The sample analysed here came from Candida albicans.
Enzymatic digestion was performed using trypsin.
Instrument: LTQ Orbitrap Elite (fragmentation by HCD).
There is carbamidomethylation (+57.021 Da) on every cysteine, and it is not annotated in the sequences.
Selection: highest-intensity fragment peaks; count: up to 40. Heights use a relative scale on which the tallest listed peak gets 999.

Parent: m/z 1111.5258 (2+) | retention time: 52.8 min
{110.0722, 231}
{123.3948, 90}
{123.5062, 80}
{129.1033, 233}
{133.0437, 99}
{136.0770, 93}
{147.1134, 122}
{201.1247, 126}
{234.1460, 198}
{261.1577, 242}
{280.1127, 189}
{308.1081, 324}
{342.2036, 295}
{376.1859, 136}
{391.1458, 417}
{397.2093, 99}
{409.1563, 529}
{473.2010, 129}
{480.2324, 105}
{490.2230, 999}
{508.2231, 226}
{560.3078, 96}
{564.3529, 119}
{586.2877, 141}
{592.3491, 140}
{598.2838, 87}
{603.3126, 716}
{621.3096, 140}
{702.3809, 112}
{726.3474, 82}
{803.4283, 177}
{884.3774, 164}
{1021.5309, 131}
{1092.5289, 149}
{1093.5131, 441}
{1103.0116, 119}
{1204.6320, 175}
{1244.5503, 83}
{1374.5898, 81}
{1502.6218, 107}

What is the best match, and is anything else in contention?
ILDIHQEETNSTDQSNYSK
Confidence in the match: 0.90
Close rivals: -

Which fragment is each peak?
y1 +K at 147.1134, y2 +S at 234.1460, y3 +Y at 397.2093, y5 +SN at 598.2838, y6 +Q at 726.3474, y11 at 1244.5503, y13 +EE at 1502.6218, y15 2+ +HQ at 884.3774, b3 +ILD at 342.2036, b5 +IH at 592.3491, y1-H2O at 129.1033, a5 at 564.3529, prec-NH3 2+ at 1103.0116, Imm-H at 110.0722, Imm-Y at 136.0770

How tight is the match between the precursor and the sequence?
The theoretical m/z is 1111.5140, which gives an error of +10.6 ppm.

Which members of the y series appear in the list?
y1, y2, y3, y5, y6, y11, y13 and y15.

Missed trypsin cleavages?
Missed sites: 0.

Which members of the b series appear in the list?
b3 and b5.